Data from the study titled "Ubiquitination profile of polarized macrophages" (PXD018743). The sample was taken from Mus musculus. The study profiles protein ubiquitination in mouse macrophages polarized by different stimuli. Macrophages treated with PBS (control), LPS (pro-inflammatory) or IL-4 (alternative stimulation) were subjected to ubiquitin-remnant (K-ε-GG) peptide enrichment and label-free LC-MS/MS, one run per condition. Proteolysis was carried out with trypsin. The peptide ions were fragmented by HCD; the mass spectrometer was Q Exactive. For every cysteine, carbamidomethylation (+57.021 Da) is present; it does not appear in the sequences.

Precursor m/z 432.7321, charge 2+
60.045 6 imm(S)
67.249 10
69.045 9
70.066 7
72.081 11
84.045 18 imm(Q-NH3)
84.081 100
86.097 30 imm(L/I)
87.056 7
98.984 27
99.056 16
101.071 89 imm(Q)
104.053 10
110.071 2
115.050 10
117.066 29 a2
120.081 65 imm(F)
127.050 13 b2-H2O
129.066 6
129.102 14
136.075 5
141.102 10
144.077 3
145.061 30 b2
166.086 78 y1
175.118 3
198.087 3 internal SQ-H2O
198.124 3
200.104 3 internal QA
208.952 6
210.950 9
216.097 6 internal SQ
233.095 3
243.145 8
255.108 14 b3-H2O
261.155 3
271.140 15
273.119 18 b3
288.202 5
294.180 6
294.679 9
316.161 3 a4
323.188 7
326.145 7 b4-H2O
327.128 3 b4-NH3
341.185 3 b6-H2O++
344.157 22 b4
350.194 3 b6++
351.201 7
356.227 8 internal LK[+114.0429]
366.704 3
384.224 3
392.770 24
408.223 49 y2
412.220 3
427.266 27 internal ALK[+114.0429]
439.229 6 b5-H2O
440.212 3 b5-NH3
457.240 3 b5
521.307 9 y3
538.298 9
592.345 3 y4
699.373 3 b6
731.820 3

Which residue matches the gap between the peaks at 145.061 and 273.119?
They sit 128.058 apart, and that matches glutamine (Q) (residue mass 128.059).

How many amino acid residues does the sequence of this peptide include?
Length: 7 residues.

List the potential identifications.
#1 GSQALK[+114.0429]F, 0.98

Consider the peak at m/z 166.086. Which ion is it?
What appears at m/z 166.086 is y1, namely the last residue (F), charge 1+.